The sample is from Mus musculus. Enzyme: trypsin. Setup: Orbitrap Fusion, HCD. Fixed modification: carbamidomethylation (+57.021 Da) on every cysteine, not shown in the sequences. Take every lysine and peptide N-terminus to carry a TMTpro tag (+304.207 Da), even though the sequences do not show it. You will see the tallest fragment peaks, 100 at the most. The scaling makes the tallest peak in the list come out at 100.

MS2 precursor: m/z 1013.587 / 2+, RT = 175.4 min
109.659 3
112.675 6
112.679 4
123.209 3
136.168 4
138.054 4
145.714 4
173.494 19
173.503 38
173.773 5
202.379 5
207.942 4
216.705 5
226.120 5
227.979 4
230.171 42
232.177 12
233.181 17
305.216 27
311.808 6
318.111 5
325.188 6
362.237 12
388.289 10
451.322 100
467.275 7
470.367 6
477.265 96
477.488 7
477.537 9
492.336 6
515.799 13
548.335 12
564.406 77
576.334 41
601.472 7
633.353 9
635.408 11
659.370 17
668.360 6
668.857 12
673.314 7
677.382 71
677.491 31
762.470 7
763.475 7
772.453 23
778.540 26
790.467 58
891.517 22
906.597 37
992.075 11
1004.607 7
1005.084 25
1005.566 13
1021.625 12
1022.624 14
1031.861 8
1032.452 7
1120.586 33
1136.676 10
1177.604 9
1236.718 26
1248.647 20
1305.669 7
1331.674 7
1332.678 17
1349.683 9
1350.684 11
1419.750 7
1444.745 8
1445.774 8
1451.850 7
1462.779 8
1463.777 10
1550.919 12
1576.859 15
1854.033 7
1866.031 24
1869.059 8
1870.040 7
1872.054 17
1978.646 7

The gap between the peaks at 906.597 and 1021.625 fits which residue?
Gap: 115.028 | Match: aspartate (D) | Residue mass: 115.027

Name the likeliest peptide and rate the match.
- GDVTITNDGATILK	99%

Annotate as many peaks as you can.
[(305.216, "intact tag"), (362.237, "b1"), (451.322, "y1"), (477.265, "b2"), (548.335, "a3"), (564.406, "y2"), (576.334, "b3"), (659.370, "b4-H2O"), (677.382, "b4"), (677.491, "y3"), (762.470, "a5"), (772.453, "b5-H2O"), (778.540, "y4"), (790.467, "b5"), (891.517, "b6"), (906.597, "y6"), (1004.607, "y7-NH3"), (1005.084, "precursor-NH3^2"), (1005.566, "b7"), (1021.625, "y7"), (1022.624, "y7 iso1"), (1120.586, "b8"), (1177.604, "b9"), (1236.718, "y9"), (1248.647, "b10"), (1331.674, "b11-H2O"), (1332.678, "b11-NH3"), (1349.683, "b11"), (1350.684, "b11 iso1"), (1462.779, "b12"), (1463.777, "b12 iso1")]

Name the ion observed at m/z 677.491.
Ion y3 is the peak at m/z 677.491: the last 3 residues (ILK), charge 1+.

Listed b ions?
b1, b2, b3, b4, b5, b6, b7, b8, b9, b10, b11 and b12.